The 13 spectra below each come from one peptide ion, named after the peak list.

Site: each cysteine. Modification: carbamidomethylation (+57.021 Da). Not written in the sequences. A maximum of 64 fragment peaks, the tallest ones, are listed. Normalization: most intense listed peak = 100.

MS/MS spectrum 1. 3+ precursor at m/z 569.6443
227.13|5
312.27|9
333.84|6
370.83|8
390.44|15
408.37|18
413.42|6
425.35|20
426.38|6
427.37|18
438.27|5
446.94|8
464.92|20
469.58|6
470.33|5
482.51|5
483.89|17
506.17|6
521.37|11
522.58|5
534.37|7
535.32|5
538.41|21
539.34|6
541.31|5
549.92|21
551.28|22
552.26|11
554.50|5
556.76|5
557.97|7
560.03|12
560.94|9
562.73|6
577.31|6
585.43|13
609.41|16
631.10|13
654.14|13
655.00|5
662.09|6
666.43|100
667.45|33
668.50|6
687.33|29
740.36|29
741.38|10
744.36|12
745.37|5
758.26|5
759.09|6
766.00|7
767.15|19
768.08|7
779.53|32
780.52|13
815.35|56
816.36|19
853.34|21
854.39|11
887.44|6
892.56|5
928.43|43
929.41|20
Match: RDEDDIAILGALLHR, very high, 99%
Modified residues: none
Calculated mass: 1705.9111 Da
Order taken from the database: R1-E3, D4-I6, H14-R15
Annotated peaks:
mz,ion
312.27,y(2)+
425.35,y(3)+
538.41,y(4)+
609.41,y(5)+
666.43,y(6)+
333.84,y(6)++
779.53,y(7)+
390.44,y(7)++
892.56,y(8)+
446.94,y(8)++
482.51,y(9)++
654.14,y(12)++
744.36,b(6)+
815.35,b(7)+
408.37,b(7)++
928.43,b(8)+
464.92,b(8)++
549.92,b(10)++
585.43,b(11)++
521.37,b(9)++ or y(4)-NH3+
767.15,b(14)++ or y(14)-H2O++
426.38,y(3)+ isotope
539.34,y(4)+ isotope
667.45,y(6)+ isotope
745.37,b(6)+ isotope
780.52,y(7)+ isotope
816.36,b(7)+ isotope
929.41,b(8)+ isotope

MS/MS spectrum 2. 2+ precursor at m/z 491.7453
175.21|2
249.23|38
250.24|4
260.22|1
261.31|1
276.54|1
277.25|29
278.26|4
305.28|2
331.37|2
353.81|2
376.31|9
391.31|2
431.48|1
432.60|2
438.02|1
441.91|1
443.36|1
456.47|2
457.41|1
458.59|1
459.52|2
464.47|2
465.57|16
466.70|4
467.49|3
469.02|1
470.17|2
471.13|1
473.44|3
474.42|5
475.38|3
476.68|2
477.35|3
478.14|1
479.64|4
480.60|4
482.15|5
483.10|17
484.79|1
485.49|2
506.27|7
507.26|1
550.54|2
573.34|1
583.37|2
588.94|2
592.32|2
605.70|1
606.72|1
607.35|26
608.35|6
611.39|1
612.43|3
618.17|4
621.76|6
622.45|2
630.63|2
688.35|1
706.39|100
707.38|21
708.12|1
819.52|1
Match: YIVTDTDR, very high, 99%
Modified residues: none
Calculated mass: 981.4767 Da
Order taken from the database: Y1-I2, T6-R8
Annotated peaks:
mz,ion
391.31,y(3)+
506.27,y(4)+
607.35,y(5)+
706.39,y(6)+
277.25,b(2)+
376.31,b(3)+
477.35,b(4)+
249.23,a(2)+
483.10,prec-H2O++
507.26,y(4)+ isotope
608.35,y(5)+ isotope
707.38,y(6)+ isotope

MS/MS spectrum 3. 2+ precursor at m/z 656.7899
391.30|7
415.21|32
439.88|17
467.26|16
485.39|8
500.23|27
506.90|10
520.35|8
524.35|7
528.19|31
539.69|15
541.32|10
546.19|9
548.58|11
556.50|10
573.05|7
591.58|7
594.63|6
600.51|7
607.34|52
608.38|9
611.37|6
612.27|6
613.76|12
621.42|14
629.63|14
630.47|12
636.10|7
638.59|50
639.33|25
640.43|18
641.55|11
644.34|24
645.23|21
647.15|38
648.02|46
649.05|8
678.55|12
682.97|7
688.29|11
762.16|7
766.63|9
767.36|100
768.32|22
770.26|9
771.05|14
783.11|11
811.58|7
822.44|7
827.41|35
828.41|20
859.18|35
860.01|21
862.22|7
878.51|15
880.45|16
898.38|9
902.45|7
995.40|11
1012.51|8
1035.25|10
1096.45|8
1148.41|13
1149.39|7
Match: ESTDICSEMIK, very high, 99%
Modified residues: only the fixed ones
Calculated mass: 1311.5687 Da
Order taken from the database: E1-S2, M9-K11
Annotated peaks:
mz,ion
391.30,y(3)+
520.35,y(4)+
607.34,y(5)+
767.36,y(6)+
880.45,y(7)+
995.40,y(8)+
1096.45,y(9)+
546.19,b(5)+
415.21,b(4)-H2O+
528.19,b(5)-H2O+
688.29,b(6)-H2O+
1035.25,b(9)-H2O+
1148.41,b(10)-H2O+
648.02,prec-H2O++
608.38,y(5)+ isotope
768.32,y(6)+ isotope
1149.39,b(10)-H2O+ isotope

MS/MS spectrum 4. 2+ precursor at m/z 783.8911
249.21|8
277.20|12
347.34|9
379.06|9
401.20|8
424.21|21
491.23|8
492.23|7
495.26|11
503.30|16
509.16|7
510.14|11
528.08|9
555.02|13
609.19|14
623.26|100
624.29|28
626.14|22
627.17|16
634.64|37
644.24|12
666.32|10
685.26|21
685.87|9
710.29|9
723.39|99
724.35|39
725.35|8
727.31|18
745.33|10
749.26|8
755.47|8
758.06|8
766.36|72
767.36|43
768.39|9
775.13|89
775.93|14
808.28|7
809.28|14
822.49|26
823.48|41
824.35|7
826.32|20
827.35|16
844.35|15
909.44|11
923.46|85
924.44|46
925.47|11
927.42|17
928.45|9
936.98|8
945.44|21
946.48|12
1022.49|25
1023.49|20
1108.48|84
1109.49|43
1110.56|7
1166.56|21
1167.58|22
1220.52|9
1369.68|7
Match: GGGNDGSVTVGYGVVTK, very high, 99%
Modified residues: none
Calculated mass: 1565.7686 Da
Order taken from the database: G2-D5, G6-S7, G13-V14, V15-K17
Annotated peaks:
mz,ion
503.30,y(5)+
666.32,y(6)+
723.39,y(7)+
822.49,y(8)+
923.46,y(9)+
1022.49,y(10)+
1166.56,y(12)+
755.47,y(16)++
401.20,b(5)+
644.24,b(8)+
745.33,b(9)+
844.35,b(10)+
1220.52,b(14)+
528.08,b(7)-NH3+
626.14,b(8)-H2O+
826.32,b(10)-H2O+
727.31,b(9)-H2O+ or y(15)++
775.13,prec-H2O++
724.35,y(7)+ isotope
924.44,y(9)+ isotope
1023.49,y(10)+ isotope

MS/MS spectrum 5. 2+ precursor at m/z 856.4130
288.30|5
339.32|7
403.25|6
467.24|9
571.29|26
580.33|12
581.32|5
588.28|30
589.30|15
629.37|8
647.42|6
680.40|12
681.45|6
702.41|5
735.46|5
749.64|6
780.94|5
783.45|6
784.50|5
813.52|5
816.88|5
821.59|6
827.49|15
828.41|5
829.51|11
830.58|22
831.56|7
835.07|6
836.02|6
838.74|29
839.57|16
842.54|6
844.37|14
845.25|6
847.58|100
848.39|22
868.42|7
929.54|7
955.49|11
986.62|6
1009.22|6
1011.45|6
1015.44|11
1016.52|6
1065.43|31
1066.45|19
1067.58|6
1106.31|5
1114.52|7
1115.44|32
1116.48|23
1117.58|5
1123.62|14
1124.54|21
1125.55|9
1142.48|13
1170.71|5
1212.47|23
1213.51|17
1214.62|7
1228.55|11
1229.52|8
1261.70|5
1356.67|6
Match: QNLQICQFNYDLR, very high, 99%
Modified residues: only the fixed ones
Calculated mass: 1710.8148 Da
Order taken from the database: Q1-N2, N9-Y10, L12-R13
Annotated peaks:
mz,ion
288.30,y(2)+
403.25,y(3)+
680.40,y(5)+
827.49,y(6)+
955.49,y(7)+
1115.44,y(8)+
1228.55,y(9)+
1356.67,y(10)+
735.46,y(11)++
339.32,b(3)-NH3+
467.24,b(4)-NH3+
580.33,b(5)-NH3+
868.42,b(7)-NH3+
1015.44,b(8)-NH3+
847.58,prec-H2O++
581.32,b(5)-NH3+ isotope
681.45,y(5)+ isotope
828.41,y(6)+ isotope
1016.52,b(8)-NH3+ isotope
1116.48,y(8)+ isotope
1229.52,y(9)+ isotope

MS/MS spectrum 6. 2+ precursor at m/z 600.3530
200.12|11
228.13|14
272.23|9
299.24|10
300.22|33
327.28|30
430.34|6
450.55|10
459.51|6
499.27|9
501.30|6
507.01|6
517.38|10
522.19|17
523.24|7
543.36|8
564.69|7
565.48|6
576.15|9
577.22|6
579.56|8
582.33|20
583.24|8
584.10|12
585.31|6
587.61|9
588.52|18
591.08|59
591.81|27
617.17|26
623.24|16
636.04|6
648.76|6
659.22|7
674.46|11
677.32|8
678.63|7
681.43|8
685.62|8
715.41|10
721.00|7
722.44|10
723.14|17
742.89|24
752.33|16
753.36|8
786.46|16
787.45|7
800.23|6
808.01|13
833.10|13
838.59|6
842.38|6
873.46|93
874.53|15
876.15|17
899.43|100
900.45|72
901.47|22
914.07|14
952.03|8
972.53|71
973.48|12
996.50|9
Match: NLVSADVALLGK, very high, 99%
Modified residues: none
Calculated mass: 1198.6921 Da
Order taken from the database: D6-V7, G11-K12
Annotated peaks:
mz,ion
430.34,y(4)+
501.30,y(5)+
715.41,y(7)+
786.46,y(8)+
873.46,y(9)+
972.53,y(10)+
543.36,y(11)++
228.13,b(2)+
327.28,b(3)+
996.50,b(10)+
300.22,y(3)-NH3+
681.43,b(7)-H2O+
752.33,b(8)-H2O+
200.12,a(2)+
299.24,a(3)+ or y(3)-H2O+
591.08,prec-H2O++
787.45,y(8)+ isotope
874.53,y(9)+ isotope
973.48,y(10)+ isotope

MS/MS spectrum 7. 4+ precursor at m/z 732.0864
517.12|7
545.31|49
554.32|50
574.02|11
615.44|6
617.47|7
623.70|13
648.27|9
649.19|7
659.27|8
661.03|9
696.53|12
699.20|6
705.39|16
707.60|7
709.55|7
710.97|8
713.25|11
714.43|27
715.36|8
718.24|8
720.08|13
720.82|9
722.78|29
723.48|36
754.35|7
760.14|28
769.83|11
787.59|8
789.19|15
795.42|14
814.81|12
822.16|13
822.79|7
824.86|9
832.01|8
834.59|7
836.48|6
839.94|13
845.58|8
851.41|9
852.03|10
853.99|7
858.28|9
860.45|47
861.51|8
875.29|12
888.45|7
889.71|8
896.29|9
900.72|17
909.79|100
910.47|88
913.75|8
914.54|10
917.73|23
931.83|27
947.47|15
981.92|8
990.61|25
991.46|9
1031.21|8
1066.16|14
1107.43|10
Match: ETANSHGDGDIHDSVLAVPSQFSEEQR, high, 90%
Modified residues: none
Calculated mass: 2924.3173 Da
Order taken from the database: E1-L16, P19-Q21, S23-R27
Annotated peaks:
mz,ion
648.27,y(5)+
795.42,y(6)+
1107.43,y(9)+
554.32,y(9)++
824.86,b(16)++
860.45,b(17)++
909.79,b(18)++
1066.16,b(21)++
789.19,y(14)++ or b(23)+++
851.41,b(9)-H2O+ or b(17)-H2O++

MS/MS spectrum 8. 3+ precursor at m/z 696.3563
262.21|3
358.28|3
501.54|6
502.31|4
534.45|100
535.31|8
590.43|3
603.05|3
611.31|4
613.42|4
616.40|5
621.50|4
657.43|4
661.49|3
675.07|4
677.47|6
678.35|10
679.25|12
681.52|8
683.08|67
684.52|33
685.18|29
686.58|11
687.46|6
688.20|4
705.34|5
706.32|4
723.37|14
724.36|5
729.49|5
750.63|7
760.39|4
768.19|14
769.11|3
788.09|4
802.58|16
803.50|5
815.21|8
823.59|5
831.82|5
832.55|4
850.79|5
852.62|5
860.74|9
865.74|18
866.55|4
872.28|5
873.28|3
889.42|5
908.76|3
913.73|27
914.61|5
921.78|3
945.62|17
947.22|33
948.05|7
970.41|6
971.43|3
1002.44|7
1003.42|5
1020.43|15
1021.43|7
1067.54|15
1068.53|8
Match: TCYQGLPSIPPLFGFPHR, very high, 99%
Modified residues: only the fixed ones
Calculated mass: 2086.0459 Da
Order taken from the database: T1-C2, Y3-Q4, G5-L6, P7-I9, P11-L12, G14-R18
Annotated peaks:
mz,ion
613.42,y(5)+
760.39,y(6)+
970.41,y(8)+
1067.54,y(9)+
534.45,y(9)++
683.08,y(12)++
768.19,y(14)++
913.73,y(16)++
262.21,b(2)+
723.37,b(6)+
1020.43,b(9)+
705.34,b(6)-H2O+
889.42,b(8)-H2O+
724.36,b(6)+ isotope
971.43,y(8)+ isotope
1021.43,b(9)+ isotope
1068.53,y(9)+ isotope

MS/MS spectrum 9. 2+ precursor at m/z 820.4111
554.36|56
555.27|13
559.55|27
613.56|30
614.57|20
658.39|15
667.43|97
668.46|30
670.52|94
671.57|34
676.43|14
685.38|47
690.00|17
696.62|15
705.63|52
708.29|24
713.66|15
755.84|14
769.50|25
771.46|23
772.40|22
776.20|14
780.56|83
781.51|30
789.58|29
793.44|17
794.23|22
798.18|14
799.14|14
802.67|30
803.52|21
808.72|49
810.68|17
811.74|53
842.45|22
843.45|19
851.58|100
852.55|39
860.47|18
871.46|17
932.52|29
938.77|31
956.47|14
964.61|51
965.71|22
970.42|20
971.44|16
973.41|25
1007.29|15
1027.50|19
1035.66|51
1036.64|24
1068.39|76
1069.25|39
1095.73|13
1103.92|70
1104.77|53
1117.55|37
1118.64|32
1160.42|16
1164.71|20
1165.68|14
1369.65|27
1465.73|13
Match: TENMEALAILNQHR, very high, 99%
Modified residues: none
Calculated mass: 1638.8148 Da
Order taken from the database: T1-E2, N3-M4, N11-H13
Annotated peaks:
mz,ion
554.36,y(4)+
667.43,y(5)+
780.56,y(6)+
851.58,y(7)+
964.61,y(8)+
1035.66,y(9)+
1164.71,y(10)+
705.63,y(12)++
676.43,b(6)+
860.47,b(8)+
973.41,b(9)+
1465.73,b(13)+
658.39,b(6)-H2O+
771.46,b(7)-H2O+
842.45,b(8)-H2O+
956.47,b(9)-NH3+
811.74,prec-H2O++
555.27,y(4)+ isotope
668.46,y(5)+ isotope
781.51,y(6)+ isotope
852.55,y(7)+ isotope
965.71,y(8)+ isotope
1036.64,y(9)+ isotope
1165.68,y(10)+ isotope

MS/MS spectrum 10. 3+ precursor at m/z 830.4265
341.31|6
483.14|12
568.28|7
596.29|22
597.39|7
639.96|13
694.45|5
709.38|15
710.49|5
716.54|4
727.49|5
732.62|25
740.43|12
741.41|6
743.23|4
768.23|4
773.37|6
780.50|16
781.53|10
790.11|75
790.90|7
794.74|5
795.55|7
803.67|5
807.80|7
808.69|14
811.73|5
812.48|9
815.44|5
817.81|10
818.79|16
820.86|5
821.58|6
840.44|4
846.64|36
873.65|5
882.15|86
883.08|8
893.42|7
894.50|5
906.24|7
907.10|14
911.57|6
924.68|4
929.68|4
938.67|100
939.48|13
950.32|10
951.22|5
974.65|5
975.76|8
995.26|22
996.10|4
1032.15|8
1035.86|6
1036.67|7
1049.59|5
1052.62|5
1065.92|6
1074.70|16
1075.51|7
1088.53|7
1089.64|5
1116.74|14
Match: EQDQILAIDGQPLDISHQEAIR, high, 90%
Modified residues: none
Calculated mass: 2488.2558 Da
Order taken from the database: E1-Q2, D3-Q4, G10-Q11, P12-I15, S16-R22
Annotated peaks:
mz,ion
840.44,y(7)+
639.96,y(11)++
732.62,y(13)++
790.11,y(14)++
846.64,y(15)++
882.15,y(16)++
938.67,y(17)++
995.26,y(18)++
1116.74,y(20)++
727.49,b(6)+
911.57,b(8)+
483.14,b(4)-H2O+
596.29,b(5)-H2O+
709.38,b(6)-H2O+
780.50,b(7)-H2O+
893.42,b(8)-H2O+
597.39,b(5)-H2O+ isotope
710.49,b(6)-H2O+ isotope
781.53,b(7)-H2O+ isotope

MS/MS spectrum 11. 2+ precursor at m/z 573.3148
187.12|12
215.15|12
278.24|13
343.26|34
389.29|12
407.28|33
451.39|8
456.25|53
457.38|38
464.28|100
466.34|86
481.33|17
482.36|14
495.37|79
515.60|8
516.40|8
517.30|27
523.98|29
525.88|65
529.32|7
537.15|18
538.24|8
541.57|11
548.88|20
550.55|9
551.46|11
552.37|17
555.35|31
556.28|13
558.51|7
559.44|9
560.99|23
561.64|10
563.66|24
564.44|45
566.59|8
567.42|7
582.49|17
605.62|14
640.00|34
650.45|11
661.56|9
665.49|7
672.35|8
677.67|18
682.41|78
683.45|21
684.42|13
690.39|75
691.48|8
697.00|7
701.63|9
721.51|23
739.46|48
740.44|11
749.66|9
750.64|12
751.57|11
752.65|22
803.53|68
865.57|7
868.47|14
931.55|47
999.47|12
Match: DVQILIGEMK, very high, 99%
Modified residues: none
Calculated mass: 1144.6162 Da
Order taken from the database: D1-V2
Annotated peaks:
mz,ion
278.24,y(2)+
407.28,y(3)+
464.28,y(4)+
690.39,y(6)+
803.53,y(7)+
931.55,y(8)+
466.34,y(8)++
215.15,b(2)+
343.26,b(3)+
456.25,b(4)+
682.41,b(6)+
739.46,b(7)+
868.47,b(8)+
999.47,b(9)+
672.35,y(6)-H2O+
552.37,b(5)-NH3+
665.49,b(6)-NH3+
721.51,b(7)-H2O+
187.12,a(2)+
564.44,prec-H2O++
683.45,b(6)+ isotope
691.48,y(6)+ isotope
740.44,b(7)+ isotope

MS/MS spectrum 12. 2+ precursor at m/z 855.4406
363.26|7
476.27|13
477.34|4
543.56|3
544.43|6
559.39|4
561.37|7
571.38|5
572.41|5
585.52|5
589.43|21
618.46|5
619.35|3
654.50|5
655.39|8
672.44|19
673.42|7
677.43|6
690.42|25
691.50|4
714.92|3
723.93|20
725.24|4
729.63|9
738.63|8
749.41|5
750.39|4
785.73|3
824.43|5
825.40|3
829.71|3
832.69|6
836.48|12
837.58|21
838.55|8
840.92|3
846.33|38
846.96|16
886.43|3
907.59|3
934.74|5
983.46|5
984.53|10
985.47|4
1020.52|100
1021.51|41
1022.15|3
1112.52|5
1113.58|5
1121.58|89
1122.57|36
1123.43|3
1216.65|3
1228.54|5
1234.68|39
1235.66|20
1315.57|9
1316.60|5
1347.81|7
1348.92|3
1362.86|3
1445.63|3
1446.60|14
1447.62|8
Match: FSQILTPVFEEASNK, very high, 99%
Modified residues: none
Calculated mass: 1708.8672 Da
Order taken from the database: F1-S2, P7-V8, E10-A12, S13-K15
Annotated peaks:
mz,ion
677.43,y(6)+
824.43,y(7)+
1020.52,y(9)+
1121.58,y(10)+
1234.68,y(11)+
1347.81,y(12)+
738.63,y(13)++
363.26,b(3)+
476.27,b(4)+
589.43,b(5)+
690.42,b(6)+
886.43,b(8)+
1362.86,b(12)+
1216.65,y(11)-H2O+
729.63,y(13)-H2O++
571.38,b(5)-H2O+
672.44,b(6)-H2O+
846.33,prec-H2O++
477.34,b(4)+ isotope
691.50,b(6)+ isotope
825.40,y(7)+ isotope
1021.51,y(9)+ isotope
1122.57,y(10)+ isotope
1235.66,y(11)+ isotope
1348.92,y(12)+ isotope

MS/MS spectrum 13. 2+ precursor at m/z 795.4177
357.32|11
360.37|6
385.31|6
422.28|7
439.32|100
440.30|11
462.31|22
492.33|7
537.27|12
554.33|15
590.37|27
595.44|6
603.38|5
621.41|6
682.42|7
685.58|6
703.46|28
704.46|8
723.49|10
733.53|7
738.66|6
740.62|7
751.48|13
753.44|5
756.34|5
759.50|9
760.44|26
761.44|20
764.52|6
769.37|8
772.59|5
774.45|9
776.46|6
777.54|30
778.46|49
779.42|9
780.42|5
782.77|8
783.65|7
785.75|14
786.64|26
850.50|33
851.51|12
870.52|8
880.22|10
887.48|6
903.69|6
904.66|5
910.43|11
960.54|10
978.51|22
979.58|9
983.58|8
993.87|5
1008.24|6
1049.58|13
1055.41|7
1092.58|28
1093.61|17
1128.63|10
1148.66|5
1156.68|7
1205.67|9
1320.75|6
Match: LGVDLNQFLQSEAR, very high, 99%
Modified residues: none
Calculated mass: 1588.8209 Da
Order taken from the database: L1-V3, S11-R14
Annotated peaks:
mz,ion
462.31,y(4)+
590.37,y(5)+
703.46,y(6)+
850.50,y(7)+
978.51,y(8)+
1092.58,y(9)+
1205.67,y(10)+
603.38,y(10)++
1320.75,y(11)+
385.31,b(4)+
887.48,b(8)+
1128.63,b(10)+
960.54,y(8)-H2O+
595.44,b(6)-NH3+
723.49,b(7)-NH3+
870.52,b(8)-NH3+
983.58,b(9)-NH3+
357.32,a(4)+ or y(3)-H2O+
786.64,prec-H2O++
704.46,y(6)+ isotope
851.51,y(7)+ isotope
979.58,y(8)+ isotope
1093.61,y(9)+ isotope

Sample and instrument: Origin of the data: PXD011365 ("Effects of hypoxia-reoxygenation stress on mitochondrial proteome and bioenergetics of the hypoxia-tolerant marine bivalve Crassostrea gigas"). Sample origin: Magallana gigas. Conditions of this sample: material: gill mitochondria; extract: phosphoprotein-enriched mitochondrial proteins. enzyme=trypsin. Expect fragment mass errors of up to 0.5 m/z.